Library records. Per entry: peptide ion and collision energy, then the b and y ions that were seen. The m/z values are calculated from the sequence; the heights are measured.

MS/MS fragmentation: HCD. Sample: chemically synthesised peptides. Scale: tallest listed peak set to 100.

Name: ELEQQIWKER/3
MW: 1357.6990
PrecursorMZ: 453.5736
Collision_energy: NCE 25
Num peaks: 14
175.119 5 y1
216.632 5 y3^2+
243.134 4 b2
304.162 7 y2
309.672 18 y4^2+
366.214 19 y5^2+
430.243 32 y6^2+
432.257 12 y3
494.272 47 y7^2+
558.793 100 y8^2+
615.336 8 y9^2+
618.336 22 y4
731.420 8 y5
859.478 6 y6

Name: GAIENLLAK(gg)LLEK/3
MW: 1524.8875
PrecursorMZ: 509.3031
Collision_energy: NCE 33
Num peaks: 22
129.066 25 b2
147.113 18 y1
242.150 9 b3
276.155 21 y2
371.193 2 b4
372.734 4 y5^2+
389.239 21 y3
408.253 12 y6^2+
464.795 11 y7^2+
485.235 6 b5
502.324 29 y4
521.337 7 y8^2+
578.358 8 y9^2+
598.320 11 b6
642.880 15 y10^2+
699.422 9 y11^2+
744.461 37 y5
815.499 100 y6
928.583 57 y7
1041.667 13 y8
1155.710 13 y9
1284.752 2 y10

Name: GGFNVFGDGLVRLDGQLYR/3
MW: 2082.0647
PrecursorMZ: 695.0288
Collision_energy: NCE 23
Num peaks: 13
262.119 6 b3
376.162 6 b4
475.230 16 b5
510.783 2 y8^2+
560.317 1 y9^2+
622.298 4 b6
636.346 2 y5
645.370 5 y11^2+
702.883 4 y12^2+
731.394 35 y13^2+
804.928 100 y14^2+
854.462 16 y15^2+
911.484 12 y16^2+

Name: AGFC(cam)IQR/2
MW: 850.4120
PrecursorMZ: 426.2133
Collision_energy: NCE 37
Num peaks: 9
129.066 8 b2
175.119 35 y1
276.134 3 b3
288.650 3 y4^2+
303.178 25 y2
416.262 47 y3
576.292 100 y4
723.361 15 y5
780.382 21 y6

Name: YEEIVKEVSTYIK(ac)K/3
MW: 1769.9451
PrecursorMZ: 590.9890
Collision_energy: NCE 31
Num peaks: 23
147.113 19 y1
293.113 92 b2
297.186 2 y4^2+
317.218 78 y2
422.156 33 b3
430.302 42 y3
446.227 7 b7^2+
535.240 11 b4
569.329 49 y9^2+
593.366 43 y4
618.864 35 y10^2+
634.308 5 b5
675.406 22 y11^2+
694.413 36 y5
739.927 100 y12^2+
781.445 77 y6
804.448 57 y13^2+
880.514 35 y7
891.446 25 b7
990.514 4 b8
1009.556 61 y8
1137.651 35 y9
1236.720 13 y10

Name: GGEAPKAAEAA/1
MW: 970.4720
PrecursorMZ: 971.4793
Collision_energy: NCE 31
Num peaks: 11
244.093 9 b3
315.130 14 b4
412.183 9 b5
540.278 8 b6
560.304 8 y6
611.315 65 b7
657.357 100 y7
682.352 50 b8
728.394 17 y8
811.394 42 b9
882.432 37 b10

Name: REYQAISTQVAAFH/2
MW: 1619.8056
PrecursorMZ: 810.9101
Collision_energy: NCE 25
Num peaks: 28
156.077 100 y1
286.151 2 b2
303.145 54 y2
374.182 23 y3
424.717 1 b7^2+
445.219 21 y4
487.259 1 y9^2+
539.270 10 b9^2+
544.288 8 y5
577.273 4 b4
588.804 24 b10^2+
624.323 22 b11^2+
648.310 4 b5
659.841 14 b12^2+
672.346 8 y6
733.375 6 b13^2+
761.394 22 b6
773.394 3 y7
848.426 5 b7
860.426 10 y8
949.474 4 b8
973.510 2 y9
1044.547 2 y10
1077.532 10 b9
1176.601 13 b10
1247.638 16 b11
1318.675 37 b12
1465.743 54 b13

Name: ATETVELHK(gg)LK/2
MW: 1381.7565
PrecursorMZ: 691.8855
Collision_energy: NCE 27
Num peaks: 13
147.113 31 y1
502.335 28 y3
541.322 33 y8^2+
605.843 55 y9^2+
631.293 19 b6
639.394 49 y4
656.367 39 y10^2+
752.478 52 y5
881.520 100 y6
980.589 58 y7
1081.636 40 y8
1210.679 19 y9
1236.658 27 b10